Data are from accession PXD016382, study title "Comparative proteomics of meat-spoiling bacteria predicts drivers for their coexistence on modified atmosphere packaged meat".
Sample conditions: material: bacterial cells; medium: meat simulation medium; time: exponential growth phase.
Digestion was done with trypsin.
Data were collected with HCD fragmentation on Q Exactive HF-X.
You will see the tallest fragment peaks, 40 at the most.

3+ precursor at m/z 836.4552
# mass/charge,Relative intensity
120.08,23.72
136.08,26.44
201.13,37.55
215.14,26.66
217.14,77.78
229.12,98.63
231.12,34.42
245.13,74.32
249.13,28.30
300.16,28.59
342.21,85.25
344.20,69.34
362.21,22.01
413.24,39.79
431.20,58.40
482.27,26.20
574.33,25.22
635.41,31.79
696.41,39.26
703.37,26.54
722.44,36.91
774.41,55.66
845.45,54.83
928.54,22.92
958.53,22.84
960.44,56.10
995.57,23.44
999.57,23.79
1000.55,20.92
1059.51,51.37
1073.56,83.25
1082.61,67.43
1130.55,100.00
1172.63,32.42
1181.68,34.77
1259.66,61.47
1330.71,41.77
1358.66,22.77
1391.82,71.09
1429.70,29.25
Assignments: y5 (635.41); y6 (722.44); y9 (995.57); y10 (1082.61); y11 (1181.68); y13 (1391.82); y13^2 (696.41); b2 (249.13); b3 (362.21); b2-H2O (231.12); b3-H2O (344.20); imm F (120.08); imm Y (136.08)
Peptide: FTLFTTNGAYPIVSSSVSPHLLR - 90%
Elemental formula: C116H179N29O33
Intensity explained: 28%
Backbone bonds with an ion: 8 of 22
Order not shown by the fragments: F1-T2, F4-Y10, P11-I12, S15-V17, P19-R23
Likely co-fragmented peptide: MLADIAVTDFDTFSK/2 at m/z 837.42, with b2 (245.13); b4 (431.20); y4 (482.27); y8 (960.44); y9 (1059.51); y10 (1130.55); y12 (1358.66); y13 (1429.70)